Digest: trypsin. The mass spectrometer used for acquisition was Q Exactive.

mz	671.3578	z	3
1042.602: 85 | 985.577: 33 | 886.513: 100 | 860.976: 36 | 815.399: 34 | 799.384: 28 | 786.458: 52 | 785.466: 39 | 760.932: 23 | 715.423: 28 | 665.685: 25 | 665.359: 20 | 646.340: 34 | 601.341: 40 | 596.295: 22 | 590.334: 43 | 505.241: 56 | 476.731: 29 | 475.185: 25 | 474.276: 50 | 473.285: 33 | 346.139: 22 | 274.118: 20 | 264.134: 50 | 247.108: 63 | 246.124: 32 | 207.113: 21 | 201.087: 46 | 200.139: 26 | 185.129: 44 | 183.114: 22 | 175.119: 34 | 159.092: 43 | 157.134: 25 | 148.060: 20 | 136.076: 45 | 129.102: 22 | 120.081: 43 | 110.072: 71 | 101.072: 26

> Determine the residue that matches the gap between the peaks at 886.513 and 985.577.
The spacing comes out at 99.064. That corresponds to valine (V), residue mass 99.068.

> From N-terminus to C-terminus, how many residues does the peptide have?
18 residues long.

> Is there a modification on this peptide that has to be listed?
Negative.

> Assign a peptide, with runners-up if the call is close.
QYAEIIDHGVTLAQQVAR
Estimated confidence: 99%

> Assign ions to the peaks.
m/z 101.072: a1
m/z 110.072: immonium H
m/z 136.076: immonium Y
m/z 157.134: internal LA-CO
m/z 175.119: y1
m/z 185.129: internal LA
m/z 201.087: internal AE
m/z 264.134: a2
m/z 274.118: b2-H2O
m/z 346.139: b3-NH3
m/z 473.285: y4
m/z 475.185: b4-NH3
m/z 476.731: b8-H2O^2
m/z 505.241: b9-H2O^2
m/z 590.334: y11^2
m/z 601.341: y5
m/z 665.359: precursor-H2O^3
m/z 665.685: precursor-NH3^3
m/z 760.932: y14^2
m/z 785.466: y7
m/z 815.399: b7-H2O
m/z 860.976: y16^2
m/z 886.513: y8
m/z 985.577: y9
m/z 1042.602: y10

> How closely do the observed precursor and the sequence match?
+1.4 ppm, based on a calculated m/z of 671.3568.

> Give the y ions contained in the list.
y1, y4, y5, y7, y8, y9, y10, y11, y14 and y16.

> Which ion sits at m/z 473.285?
m/z 473.285: y4, the last 4 residues (QVAR), charge 1+.

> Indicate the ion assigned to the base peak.
At m/z 886.513 the ion is y8, which denotes the last 8 residues (TLAQQVAR), charge 1+.